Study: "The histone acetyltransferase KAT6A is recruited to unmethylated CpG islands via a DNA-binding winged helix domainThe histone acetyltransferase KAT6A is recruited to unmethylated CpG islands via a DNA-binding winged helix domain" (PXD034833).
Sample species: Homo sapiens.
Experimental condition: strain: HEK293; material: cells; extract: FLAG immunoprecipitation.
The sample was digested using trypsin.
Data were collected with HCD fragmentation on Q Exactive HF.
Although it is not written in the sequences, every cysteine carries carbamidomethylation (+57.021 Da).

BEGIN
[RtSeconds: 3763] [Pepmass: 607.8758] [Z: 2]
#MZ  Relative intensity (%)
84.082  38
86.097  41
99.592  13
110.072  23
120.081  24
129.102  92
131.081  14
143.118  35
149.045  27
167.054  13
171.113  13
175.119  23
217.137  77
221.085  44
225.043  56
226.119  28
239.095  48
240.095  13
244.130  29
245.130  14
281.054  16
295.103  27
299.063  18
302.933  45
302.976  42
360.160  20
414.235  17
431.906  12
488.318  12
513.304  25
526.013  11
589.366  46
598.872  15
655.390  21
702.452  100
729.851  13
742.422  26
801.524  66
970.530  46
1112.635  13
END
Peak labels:
* 175.119 = y1 +R
* 488.318 = y4 +VLT
* 589.366 = y5 +T
* 702.452 = y6 +I
* 801.524 = y7 +V
* 171.113 = b2 +GL
* 414.235 = b4 +DK
* 513.304 = b5 +V
* 143.118 = a2
* 598.872 = precursor-H2O 2+
* 84.082 = K-NH3 immonium
* 86.097 = L/I immonium
Suggested sequence: GLDKVITVLTR - near certain
Share of listed intensity explained: 34%
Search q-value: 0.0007
Taxon: Homo sapiens